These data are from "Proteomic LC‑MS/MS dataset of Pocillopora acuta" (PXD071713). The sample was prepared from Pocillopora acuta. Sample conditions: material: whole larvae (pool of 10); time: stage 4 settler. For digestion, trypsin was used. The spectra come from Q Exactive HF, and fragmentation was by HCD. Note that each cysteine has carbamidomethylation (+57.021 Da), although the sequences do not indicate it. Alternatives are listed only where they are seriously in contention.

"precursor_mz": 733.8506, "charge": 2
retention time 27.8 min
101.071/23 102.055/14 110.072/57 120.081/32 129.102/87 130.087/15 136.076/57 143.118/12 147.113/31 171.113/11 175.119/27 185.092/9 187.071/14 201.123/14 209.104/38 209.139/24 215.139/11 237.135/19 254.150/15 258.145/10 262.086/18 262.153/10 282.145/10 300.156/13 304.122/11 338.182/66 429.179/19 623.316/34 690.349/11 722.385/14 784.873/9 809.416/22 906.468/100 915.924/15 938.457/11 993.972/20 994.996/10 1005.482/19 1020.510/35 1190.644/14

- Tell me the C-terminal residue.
  Arginine (R)

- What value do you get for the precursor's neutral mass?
  The m/z less the proton mass (1.00728), all multiplied by 2, is 1465.687 Da.

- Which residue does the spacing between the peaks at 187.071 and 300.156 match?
  Difference 113.085, in line with leucine or isoleucine (L/I) (residue mass 113.084).

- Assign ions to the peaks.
  y1 175.119, y2 338.182, y5 623.316, y6 722.385, y7 809.416, y8 906.468, y9 1020.510, b2 187.071, b3 300.156, b3-H2O 282.145, b4-H2O 429.179, a1 102.055, GI-CO internal 143.118, GI internal 171.113, PS internal 185.092, M[+15.9949]N internal 262.086, Y immonium 136.076

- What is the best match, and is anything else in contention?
  1. EGIM[+15.9949]NPSVGLDYR	secure, 99%

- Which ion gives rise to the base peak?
  That peak, m/z 906.468, is y8: the last 8 residues (PSVGLDYR), charge 1+.

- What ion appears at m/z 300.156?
  Peak m/z 300.156 -> b3: the first 3 residues (EGI), charge 1+.